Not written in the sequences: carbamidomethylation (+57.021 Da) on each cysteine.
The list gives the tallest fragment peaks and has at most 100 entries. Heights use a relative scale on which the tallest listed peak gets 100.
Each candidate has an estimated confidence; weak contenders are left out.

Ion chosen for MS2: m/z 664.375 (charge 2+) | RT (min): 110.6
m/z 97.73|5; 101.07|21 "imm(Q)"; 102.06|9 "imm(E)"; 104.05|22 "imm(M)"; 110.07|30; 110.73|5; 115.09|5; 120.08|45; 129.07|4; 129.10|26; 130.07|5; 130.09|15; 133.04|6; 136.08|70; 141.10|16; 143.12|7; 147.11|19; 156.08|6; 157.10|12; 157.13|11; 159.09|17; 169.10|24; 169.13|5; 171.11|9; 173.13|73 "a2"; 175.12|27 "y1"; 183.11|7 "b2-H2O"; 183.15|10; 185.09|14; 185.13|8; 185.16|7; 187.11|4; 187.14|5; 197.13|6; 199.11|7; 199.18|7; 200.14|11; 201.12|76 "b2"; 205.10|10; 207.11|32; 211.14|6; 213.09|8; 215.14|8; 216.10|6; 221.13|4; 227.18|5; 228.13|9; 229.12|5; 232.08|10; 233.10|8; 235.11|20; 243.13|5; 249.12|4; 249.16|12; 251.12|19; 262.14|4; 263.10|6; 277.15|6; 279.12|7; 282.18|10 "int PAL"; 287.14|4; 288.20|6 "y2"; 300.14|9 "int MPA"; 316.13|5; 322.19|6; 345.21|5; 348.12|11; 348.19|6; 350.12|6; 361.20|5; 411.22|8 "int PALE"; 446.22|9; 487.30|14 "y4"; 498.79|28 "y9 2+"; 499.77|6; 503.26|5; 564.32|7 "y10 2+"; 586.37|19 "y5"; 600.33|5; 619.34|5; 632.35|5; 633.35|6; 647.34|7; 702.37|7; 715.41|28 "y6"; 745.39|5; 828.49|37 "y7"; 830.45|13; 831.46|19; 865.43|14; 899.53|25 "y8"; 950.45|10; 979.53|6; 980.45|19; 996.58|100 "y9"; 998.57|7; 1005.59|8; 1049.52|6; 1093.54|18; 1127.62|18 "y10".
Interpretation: TVMPALEVAQLR, probability 0.99
Calculated mass: 1326.7330 Da
Cleavages seen: 9 of 11
From protein: Membrane-associated phosphatidylinositol transfer protein 1 (Pitpnm1, O35954)
Location: 708-719
Taxon: Mus musculus

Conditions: Sample source (organism): Mus musculus. Sample details: material: whole brain; genotype: wild type (Grb2 fl/fl control). The proteins underwent trypsin digestion. Fragmentation: HCD; instrument: Q Exactive Plus.